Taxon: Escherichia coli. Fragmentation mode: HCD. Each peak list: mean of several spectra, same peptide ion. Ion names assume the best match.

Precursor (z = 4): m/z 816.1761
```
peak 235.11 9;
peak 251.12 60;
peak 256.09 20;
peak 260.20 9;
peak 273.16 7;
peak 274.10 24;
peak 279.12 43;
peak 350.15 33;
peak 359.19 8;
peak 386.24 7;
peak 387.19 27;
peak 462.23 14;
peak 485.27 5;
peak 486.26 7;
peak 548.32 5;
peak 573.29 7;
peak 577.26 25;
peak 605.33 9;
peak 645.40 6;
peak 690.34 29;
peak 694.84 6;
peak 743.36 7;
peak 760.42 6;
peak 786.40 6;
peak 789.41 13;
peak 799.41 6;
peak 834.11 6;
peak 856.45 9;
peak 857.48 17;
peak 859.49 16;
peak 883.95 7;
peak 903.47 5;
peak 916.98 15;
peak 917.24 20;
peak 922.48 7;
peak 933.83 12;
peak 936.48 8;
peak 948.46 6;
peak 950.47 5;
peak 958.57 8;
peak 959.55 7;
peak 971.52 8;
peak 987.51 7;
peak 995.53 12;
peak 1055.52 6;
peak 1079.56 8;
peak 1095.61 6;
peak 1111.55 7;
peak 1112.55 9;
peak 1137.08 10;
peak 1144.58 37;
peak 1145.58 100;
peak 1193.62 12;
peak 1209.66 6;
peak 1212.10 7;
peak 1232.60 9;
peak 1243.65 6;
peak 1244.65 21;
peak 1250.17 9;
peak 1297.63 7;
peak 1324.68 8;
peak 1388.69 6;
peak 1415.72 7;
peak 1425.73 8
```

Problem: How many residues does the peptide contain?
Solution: A total of 31 residues.

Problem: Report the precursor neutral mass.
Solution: 3260.675 Da, calculated as (m/z − 1.00728) × 4.

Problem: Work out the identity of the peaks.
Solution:
260.20  y2 +IK
645.40  y6
760.42  y7 +D
859.49  y8 +V
958.57  y9 +V
1095.61  y10 +H
548.32  y10 2+
1209.66  y11 +N
605.33  y11 2+
1324.68  y12 +N[+0.9840]
1425.73  y13 +T
922.48  y17 2+
1079.56  y20 2+ +ADK
1137.08  y21 2+ +D
1193.62  y22 2+ +I
1250.17  y23 2+ +I
933.83  y27 3+
971.52  y28 3+ +L
279.12  b2 +FM
350.15  b3 +A
251.12  a2

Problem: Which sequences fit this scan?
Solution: FMALGSGVIIDADKGYVVTN[+0.9840]NHVVDNATVIK, high

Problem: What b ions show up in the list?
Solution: b2 and b3.

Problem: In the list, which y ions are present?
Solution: y2, y6, y7, y8, y9, y10, y11, y12, y13, y17, y20, y21, y22, y23, y27 and y28.